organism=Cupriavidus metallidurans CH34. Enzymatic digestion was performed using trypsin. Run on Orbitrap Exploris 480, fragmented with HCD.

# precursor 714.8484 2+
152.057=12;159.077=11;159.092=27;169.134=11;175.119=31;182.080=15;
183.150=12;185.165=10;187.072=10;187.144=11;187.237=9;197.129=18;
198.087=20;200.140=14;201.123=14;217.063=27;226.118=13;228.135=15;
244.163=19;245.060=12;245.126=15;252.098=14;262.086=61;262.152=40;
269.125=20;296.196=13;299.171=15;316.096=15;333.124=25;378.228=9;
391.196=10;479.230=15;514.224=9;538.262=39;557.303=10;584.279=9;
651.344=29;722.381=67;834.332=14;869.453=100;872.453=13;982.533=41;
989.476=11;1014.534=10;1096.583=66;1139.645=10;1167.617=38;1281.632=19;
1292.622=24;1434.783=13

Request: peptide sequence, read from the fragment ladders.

The 2+ precursor at m/z 714.8484 corresponds to a neutral mass of 1427.682 Da.

y ions read from the C-terminal end; the starting point is water plus a proton (19.018):
y1 175.119: +156.101 = R
y2 262.152: +87.033 = S
y3 391.196: +129.044 = E
y4 538.262: +147.066 = F
y5 651.344: +113.082 = L/I
y6 722.381: +71.037 = A
y7 869.453: +147.072 = F
y8 982.533: +113.080 = L/I
y9 1096.583: +114.050 = N
y10 1167.617: +71.034 = A
End of the y ladder to MH+: 261.07 = perhaps C(+57.02) + T, or M(+15.99) + N (order unknown)

b series, read from the N-terminus, starting from a proton (1.007):
b2 262.086: +261.079 = perhaps C(+57.02) + T, or M(+15.99) + N (order unknown)
b3 333.124: +71.038 = A

Together the steps give <gap 261.079>ANLFALFESR, with each open stretch written as its mass. L = Leu or Ile.

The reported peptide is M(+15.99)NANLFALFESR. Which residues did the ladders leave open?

Gap 261.079 -> M(+15.99)N (261.078)
Calculated mass 1427.687 Da; observed 1427.682 Da.

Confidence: very high
Peak annotations: 175.12 -> y1; 262.15 -> y2; 391.20 -> y3; 538.26 -> y4; 651.34 -> y5; 722.38 -> y6; 869.45 -> y7; 982.53 -> y8; 1096.58 -> y9; 1167.62 -> y10; 262.09 -> b2; 333.12 -> b3; 245.13 -> y2-NH3; 198.09 -> b2-CH4SO; 245.06 -> b2-NH3; 269.13 -> b3-CH4SO; 316.10 -> b3-NH3; 200.14 -> NL-CO internal; 228.14 -> NL internal; 299.17 -> ANL internal